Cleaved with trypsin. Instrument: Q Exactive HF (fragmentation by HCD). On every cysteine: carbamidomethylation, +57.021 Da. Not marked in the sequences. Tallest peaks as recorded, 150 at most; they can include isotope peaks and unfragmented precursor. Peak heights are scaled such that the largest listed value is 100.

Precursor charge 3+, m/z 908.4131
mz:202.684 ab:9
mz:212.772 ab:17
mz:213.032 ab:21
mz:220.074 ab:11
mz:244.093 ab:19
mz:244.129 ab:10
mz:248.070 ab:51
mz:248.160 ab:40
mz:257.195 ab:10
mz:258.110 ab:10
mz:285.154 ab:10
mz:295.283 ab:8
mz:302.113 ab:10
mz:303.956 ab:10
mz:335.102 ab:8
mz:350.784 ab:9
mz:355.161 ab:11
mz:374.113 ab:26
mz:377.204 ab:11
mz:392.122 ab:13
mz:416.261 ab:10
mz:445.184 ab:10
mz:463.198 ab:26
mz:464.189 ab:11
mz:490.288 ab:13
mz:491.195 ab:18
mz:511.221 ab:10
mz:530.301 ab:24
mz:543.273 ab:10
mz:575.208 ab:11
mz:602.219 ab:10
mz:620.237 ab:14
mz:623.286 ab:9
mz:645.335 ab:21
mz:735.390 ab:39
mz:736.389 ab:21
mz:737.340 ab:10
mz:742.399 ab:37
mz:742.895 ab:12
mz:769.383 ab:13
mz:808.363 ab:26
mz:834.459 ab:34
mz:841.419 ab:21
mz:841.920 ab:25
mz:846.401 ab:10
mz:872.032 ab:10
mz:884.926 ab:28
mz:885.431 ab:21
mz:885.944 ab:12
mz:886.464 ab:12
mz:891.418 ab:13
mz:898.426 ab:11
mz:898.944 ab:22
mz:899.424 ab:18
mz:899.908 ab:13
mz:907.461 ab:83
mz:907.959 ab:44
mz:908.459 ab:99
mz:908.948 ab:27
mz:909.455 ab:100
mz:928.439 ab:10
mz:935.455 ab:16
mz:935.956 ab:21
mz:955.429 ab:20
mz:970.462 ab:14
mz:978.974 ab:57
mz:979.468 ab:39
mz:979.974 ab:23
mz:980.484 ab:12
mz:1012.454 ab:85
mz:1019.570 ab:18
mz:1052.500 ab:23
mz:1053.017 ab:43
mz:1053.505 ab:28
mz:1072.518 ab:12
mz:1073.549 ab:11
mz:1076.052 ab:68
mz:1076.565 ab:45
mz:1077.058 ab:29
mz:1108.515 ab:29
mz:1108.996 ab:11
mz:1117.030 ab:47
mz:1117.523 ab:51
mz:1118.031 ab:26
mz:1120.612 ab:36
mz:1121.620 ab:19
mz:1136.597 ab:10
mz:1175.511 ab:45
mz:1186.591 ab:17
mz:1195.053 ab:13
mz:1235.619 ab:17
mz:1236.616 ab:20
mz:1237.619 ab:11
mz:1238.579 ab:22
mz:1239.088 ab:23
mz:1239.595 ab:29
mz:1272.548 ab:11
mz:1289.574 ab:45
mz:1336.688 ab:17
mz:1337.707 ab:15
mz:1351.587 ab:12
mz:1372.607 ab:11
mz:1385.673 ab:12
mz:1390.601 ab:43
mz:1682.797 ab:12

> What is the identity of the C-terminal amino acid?
Lysine, i.e. K.

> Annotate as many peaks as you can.
248.160 = y2 | 377.204 = y3 | 490.288 = y4 | 735.390 = y7 | 834.459 = y8 | 1019.570 = y10 | 1120.612 = y11 | 1336.688 = y13 | 769.383 = y15 2+ | 841.419 = y17 2+ | 884.926 = y18 2+ | 935.455 = y19 2+ | 978.974 = y20 2+ | 1052.500 = y21 2+ | 1117.030 = y22 2+ | 1195.053 = y24 2+ | 1238.579 = y25 2+ | 248.070 = b2 | 335.102 = b3 | 392.122 = b4 | 491.195 = b5 | 620.237 = b6 | 970.462 = y20-NH3 2+ | 1108.515 = y22-NH3 2+ | 374.113 = b4-H2O | 602.219 = b6-H2O | 220.074 = a2 | 463.198 = a5 | 244.129 = int. SGV | 736.389 = y7 isotope | 841.920 = y17 2+ isotope | 885.431 = y18 2+ isotope | 935.956 = y19 2+ isotope | 979.468 = y20 2+ isotope | 979.974 = y20 2+ 2nd isotope | 980.484 = y20 2+ 3rd isotope | 1117.523 = y22 2+ isotope | 1118.031 = y22 2+ 2nd isotope | 1121.620 = y11 isotope | 1239.088 = y25 2+ isotope | 1239.595 = y25 2+ 2nd isotope

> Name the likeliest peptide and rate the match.
- SCSGVEFSTSGSSNTDTGKVSGTLETK 99%